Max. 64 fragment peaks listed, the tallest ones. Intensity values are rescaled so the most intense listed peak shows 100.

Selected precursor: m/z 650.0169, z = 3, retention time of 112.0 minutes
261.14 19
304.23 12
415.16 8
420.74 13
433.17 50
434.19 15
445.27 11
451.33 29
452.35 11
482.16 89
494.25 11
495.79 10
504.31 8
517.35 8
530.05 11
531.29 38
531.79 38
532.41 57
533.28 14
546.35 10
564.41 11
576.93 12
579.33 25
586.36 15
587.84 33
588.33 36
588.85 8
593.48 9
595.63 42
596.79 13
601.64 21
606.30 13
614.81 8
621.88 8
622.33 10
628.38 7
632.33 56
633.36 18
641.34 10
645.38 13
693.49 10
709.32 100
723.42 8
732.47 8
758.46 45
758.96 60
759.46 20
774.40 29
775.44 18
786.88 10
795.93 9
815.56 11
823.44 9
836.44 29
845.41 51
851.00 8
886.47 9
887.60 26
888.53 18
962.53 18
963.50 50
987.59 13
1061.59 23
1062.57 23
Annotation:
- y(2) +ER, 304.23
- y(3) +E, 433.17
- y(4) +V, 532.41
- y(5) +L, 645.38
- y(6) +E, 774.40
- y(8)++ +VL, 494.25
- b(2) +(tmtpro)-QL, 546.35
- b(3) +W, 732.47
- b(5) +DD, 962.53
- b(6) +V, 1061.59
- b(6)++, 531.29
- b(7)++ +L, 587.84
- b(9)++ +EL, 709.32
- y(3)-H2O, 415.16
- y(5)-NH3, 628.38
- y(12)++ or b(10)++, 758.46
- y(7) or b(12)++, 887.60
- y(3) isotope, 434.19
- y(4) isotope, 533.28
- y(6) isotope, 775.44
Sequences that fit: {"(tmtpro)-QLWDDVLELVEER": 0.99}
Monoisotopic mass: 1947.0274 Da
Precursor error: +0.8 ppm
Cleavages seen: 9 of 12
Protein match: DUF262 domain-containing protein (KY5_6031, A0A291QH59)
Taxon: Streptomyces formicae
Neutral mass: 1947.029 Da
Order not shown by the fragments: Q1-L2, E12-R13

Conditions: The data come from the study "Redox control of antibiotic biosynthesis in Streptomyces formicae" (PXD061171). Biological source: Streptomyces formicae. Sample details: material: whole-cell biomass; medium: SFM agar; time: 5 days growth. For digestion, trypsin was used. The instrument in this experiment was Orbitrap Eclipse; ions were fragmented by CID. Low-resolution MS/MS; allow 0.5 m/z on fragment masses.